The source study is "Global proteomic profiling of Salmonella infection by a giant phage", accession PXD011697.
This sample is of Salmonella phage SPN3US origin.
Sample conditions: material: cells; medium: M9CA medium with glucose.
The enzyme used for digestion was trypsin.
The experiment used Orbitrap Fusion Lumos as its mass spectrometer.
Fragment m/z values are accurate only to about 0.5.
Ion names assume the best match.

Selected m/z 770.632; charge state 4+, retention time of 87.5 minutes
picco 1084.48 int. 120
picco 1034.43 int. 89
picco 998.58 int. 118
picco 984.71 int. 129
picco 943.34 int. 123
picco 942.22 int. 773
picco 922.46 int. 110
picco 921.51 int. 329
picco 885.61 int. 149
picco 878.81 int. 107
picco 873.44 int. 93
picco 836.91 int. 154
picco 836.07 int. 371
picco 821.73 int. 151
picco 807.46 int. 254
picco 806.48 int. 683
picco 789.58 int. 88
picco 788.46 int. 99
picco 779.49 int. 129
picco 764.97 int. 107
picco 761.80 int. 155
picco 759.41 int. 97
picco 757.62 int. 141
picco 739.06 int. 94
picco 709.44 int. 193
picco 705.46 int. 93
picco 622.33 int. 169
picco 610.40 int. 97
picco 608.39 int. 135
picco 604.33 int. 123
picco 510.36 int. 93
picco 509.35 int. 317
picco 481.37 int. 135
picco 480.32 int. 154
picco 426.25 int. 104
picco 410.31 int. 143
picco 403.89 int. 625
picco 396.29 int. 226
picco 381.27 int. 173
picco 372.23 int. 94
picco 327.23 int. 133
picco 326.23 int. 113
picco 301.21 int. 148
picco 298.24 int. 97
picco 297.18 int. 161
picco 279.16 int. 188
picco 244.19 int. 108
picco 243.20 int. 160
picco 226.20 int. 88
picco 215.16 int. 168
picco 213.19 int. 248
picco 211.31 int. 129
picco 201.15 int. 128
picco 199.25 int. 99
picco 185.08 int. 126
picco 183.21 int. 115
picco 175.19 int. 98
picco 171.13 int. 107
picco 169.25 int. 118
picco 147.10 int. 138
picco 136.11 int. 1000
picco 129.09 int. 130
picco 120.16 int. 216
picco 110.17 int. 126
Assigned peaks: 110.17 (imm. H), 120.16 (imm. F), 136.11 (imm. Y), 147.10 (y1), 183.21 (a2), 211.31 (b2), 381.27 (y3), 403.89 (y7^2), 410.31 (b5), 480.32 (y4), 509.35 (b6), 510.36 (b6 isotope), 608.39 (y5), 622.33 (b7), 705.46 (b8-H2O or y12^2), 709.44 (y6), 788.46 (y7-H2O), 806.48 (y7), 807.46 (y7 isotope), 836.07 (b15^2), 921.51 (y8), 922.46 (y8 isotope), 942.22 (b17^2), 998.58 (b18^2), 1084.48 (y9)
Candidate: LPAGAVITYNEQHFEPDIYDPTQVSFK
Confidence in the match: 99%
Mods: none; Molecular formula: C142H207N33O44; Theoretical neutral mass: 3078.4975 Da; Intensity explained: 57%; Backbone bonds with an ion: 14 of 26; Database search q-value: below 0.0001; Protein's organism: Salmonella phage; Observed mass: 3078.499 Da; Residues whose order the peaks leave open: L1-P2, A3-A5, T8-E15, P16-D17, S25-F26